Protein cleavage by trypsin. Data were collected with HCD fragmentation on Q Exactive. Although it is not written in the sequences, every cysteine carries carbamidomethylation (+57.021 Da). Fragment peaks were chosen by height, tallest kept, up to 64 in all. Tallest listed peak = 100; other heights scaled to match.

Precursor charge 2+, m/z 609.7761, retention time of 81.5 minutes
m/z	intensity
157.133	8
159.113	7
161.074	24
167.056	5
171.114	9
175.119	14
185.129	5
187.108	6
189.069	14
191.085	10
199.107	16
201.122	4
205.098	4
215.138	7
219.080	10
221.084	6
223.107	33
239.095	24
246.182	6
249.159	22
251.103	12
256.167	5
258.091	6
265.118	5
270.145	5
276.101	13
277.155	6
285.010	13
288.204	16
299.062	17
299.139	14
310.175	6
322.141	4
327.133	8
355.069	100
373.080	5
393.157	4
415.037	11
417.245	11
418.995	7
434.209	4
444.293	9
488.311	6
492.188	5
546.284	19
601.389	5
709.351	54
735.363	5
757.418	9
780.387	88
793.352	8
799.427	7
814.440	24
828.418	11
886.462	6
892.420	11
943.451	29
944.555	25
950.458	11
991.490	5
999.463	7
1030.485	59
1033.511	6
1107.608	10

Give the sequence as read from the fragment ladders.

At charge 2+, a precursor m/z of 609.7761 gives a neutral mass of 1217.538 Da.

We read the y series from the C-terminus, starting from water plus a proton (19.018):
y1 175.119: +156.101 = R
y2 288.204: +113.085 = L/I
y3 417.245: +129.041 = E
y4 546.284: +129.039 = E
y5 709.351: +163.067 = Y
y6 780.387: +71.036 = A
y7 943.451: +163.064 = Y
y8 1030.485: +87.034 = S
Final y -> MH+: 188.06 = maybe G + M, or S + T; order not shown

Stepping through the b ions from the N-terminus, beginning from a proton (1.007):
b2 189.069: +188.062 = maybe G + M, or S + T; order not shown
b3 276.101: +87.032 = S

What the steps support is {188.062}SYAYEELR; they leave the rest open. Each L may be isoleucine.

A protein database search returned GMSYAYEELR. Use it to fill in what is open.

188.062 = GM (calculated 188.062)
Total: 1217.539 Da calculated, 1217.538 Da from the precursor.

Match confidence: 99%
Interpreted peaks: 161.074 = a2; 175.119 = y1; 189.069 = b2; 258.091 = b3-18; 276.101 = b3; 288.204 = y2; 322.141 = int SYA; 417.245 = y3; 492.188 = b5-18; 546.284 = y4; 709.351 = y5; 780.387 = y6; 943.451 = y7; 1030.485 = y8